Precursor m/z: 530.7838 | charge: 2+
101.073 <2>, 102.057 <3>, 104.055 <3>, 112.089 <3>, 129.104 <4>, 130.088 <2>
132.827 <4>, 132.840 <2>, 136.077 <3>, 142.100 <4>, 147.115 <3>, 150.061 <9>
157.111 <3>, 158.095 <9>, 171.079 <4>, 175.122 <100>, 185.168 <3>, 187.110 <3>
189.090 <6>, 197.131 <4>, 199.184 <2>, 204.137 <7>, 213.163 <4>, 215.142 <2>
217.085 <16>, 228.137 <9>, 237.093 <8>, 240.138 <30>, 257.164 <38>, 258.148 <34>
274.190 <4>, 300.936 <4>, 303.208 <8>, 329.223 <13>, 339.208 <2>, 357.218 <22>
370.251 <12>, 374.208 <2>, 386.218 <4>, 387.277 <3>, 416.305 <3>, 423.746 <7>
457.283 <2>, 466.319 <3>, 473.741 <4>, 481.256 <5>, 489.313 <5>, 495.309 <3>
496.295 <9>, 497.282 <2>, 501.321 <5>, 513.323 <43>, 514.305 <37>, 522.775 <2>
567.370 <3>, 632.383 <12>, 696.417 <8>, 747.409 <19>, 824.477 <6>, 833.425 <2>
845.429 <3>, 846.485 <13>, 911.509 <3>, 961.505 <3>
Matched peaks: no assignments
Potential peptides: no confident match

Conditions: Protein cleavage by trypsin. Run on Q Exactive HF-X, fragmented with HCD.